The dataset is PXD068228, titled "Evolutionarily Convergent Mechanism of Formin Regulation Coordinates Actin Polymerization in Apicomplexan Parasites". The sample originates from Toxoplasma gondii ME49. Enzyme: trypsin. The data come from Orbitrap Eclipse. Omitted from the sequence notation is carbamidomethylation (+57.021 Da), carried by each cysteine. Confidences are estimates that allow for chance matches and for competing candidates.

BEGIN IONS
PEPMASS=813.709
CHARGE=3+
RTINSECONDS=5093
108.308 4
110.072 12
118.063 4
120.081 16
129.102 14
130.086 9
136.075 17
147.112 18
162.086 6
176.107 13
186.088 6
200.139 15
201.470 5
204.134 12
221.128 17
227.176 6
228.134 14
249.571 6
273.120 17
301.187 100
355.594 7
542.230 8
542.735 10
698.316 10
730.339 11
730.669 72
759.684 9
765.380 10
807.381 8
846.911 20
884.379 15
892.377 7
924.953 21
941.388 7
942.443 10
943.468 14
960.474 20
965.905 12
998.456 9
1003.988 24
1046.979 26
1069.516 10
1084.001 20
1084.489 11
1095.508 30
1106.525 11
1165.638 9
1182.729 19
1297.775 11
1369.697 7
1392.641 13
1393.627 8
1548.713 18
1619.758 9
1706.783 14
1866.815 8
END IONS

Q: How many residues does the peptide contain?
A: 23 amino acid residues.

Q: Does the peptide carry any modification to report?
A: Nope.

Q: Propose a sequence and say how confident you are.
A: SGQCSAGVYCGFAHSVDELLPGK (near certain, 99%)

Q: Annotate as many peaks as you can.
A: 110.07 is imm H, 120.08 is imm F, 129.10 is y1-H2O, 130.09 is y1-NH3, 136.08 is imm Y, 147.11 is y1, 186.09 is internal-GQ, 204.13 is y2, 227.18 is internal-LL, 228.13 is internal-AGV, 273.12 is b3, 301.19 is y3, 765.38 is y14++, 846.91 is y15++, 892.38 is b17++, 924.95 is y17++, 960.47 is y18++, 1003.99 is y19++, 1084.00 is y20++, 1165.64 is y11, 1369.70 is y13